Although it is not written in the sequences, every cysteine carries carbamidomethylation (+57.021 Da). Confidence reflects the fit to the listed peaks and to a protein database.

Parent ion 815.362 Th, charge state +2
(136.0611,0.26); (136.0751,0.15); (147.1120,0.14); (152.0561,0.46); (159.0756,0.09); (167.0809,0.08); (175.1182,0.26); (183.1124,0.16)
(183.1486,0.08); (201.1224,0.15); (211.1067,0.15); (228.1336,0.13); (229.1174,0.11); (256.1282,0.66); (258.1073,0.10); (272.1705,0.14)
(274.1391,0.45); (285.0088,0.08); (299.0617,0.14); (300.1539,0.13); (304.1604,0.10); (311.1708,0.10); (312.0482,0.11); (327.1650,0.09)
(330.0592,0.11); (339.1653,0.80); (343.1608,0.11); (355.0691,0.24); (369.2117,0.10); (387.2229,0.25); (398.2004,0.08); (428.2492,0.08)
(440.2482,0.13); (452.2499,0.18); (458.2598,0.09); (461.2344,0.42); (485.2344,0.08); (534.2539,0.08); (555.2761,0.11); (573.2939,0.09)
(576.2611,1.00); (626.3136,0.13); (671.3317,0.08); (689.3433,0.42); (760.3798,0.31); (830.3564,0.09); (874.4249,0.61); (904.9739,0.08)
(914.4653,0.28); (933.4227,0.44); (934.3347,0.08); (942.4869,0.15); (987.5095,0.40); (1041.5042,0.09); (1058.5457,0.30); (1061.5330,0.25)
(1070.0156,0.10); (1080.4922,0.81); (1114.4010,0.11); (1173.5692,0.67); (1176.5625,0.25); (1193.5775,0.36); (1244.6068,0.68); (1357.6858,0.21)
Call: (+42.01)-S(+79.97)VQIFGDQVTEER [high, 99%]
PTMs: acetylation on the N-terminus and phosphorylation on S1; Theoretical neutral mass: 1628.7083 Da; Precursor neutral mass: 1628.709 Da; Order not fixed by the main ion series: S1-Q3, G6-V9, T10-E11
Identified fragments:
m/z 1080.49: y9
m/z 339.17: b3-H3PO4
m/z 933.42: y8
m/z 1193.58: y10
m/z 175.12: y1
m/z 452.25: b4-H3PO4
m/z 211.11: b2-H3PO4
m/z 343.16: internal DQV
m/z 304.16: y2
m/z 534.25: y4

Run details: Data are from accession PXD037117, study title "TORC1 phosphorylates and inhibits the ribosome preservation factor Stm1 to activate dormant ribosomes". Species listed for the study: Saccharomyces cerevisiae and Homo sapiens. Conditions of this sample: extract: phosphopeptides (Fe(III)-IMAC enrichment). The instrument was Orbitrap Fusion Lumos.